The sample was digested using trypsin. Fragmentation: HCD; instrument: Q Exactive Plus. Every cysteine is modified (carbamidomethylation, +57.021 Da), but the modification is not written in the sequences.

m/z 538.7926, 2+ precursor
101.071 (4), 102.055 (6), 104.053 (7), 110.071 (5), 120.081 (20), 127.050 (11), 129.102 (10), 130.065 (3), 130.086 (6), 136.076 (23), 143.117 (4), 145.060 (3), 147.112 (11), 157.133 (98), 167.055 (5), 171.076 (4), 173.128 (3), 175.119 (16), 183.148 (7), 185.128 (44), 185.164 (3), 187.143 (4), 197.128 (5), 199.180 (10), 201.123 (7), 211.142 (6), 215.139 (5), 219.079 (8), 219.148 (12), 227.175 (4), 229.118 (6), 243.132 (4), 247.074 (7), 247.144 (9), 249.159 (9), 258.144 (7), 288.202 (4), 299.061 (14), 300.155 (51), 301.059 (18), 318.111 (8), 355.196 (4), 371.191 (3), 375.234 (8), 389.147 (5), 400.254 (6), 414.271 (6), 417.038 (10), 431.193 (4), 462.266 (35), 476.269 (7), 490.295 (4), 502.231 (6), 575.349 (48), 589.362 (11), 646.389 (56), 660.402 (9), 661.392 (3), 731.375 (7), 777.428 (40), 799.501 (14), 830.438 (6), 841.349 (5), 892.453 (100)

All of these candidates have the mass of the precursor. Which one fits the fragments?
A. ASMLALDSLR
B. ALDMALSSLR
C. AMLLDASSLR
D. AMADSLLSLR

Answer B: ALDMALSSLR. For the b and y ions, the match counts are 3 for A, 12 for B, 4 for C and 4 for D.

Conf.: 0.99
Matched peaks:
y1	175.12
y2	288.20
y3	375.23
y4	462.27
y5	575.35
y6	646.39
y7	777.43
y8	892.45
b2	185.13
b3	300.16
b4	431.19
b5	502.23
a2	157.13
int LS-CO	173.13
int LS	201.12
int DM-CO	219.08
int LD	229.12
int DM	247.07
int DMA	318.11
imm M	104.05